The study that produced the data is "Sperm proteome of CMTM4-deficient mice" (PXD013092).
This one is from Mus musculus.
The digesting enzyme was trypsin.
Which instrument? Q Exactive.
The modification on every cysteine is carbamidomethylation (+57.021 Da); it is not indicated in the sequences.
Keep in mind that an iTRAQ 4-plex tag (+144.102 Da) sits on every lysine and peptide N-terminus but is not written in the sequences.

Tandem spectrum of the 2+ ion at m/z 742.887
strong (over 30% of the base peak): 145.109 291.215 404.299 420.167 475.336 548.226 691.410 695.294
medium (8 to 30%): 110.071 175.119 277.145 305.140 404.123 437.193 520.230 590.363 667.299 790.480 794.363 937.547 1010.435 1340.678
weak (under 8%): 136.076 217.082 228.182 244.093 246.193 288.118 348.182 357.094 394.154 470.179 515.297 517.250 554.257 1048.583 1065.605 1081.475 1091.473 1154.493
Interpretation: CDQFVTDALK [very high, 99%]
Modifications: only the fixed ones
Monoisotopic mass: 1483.7585 Da
Bond coverage: 9 of 9
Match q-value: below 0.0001
Neutral mass: 1483.759 Da
Residues whose order the peaks leave open: none
What each peak is: 291.22 -> y1, 475.34 -> y3, 420.17 -> b2, 548.23 -> b3, 695.29 -> b4, 404.30 -> y2, 145.11 -> cleaved tag, 691.41 -> y5, 305.14 -> b1, 667.30 -> a4, 277.15 -> a1, 790.48 -> y6, 590.36 -> y4, 794.36 -> b5, 1010.44 -> b7, 937.55 -> y7, 520.23 -> a3, 1048.58 -> y8-17, 1081.48 -> b8, 288.12 -> int TDA, 1065.61 -> y8, 244.09 -> int DQ, 217.08 -> int TD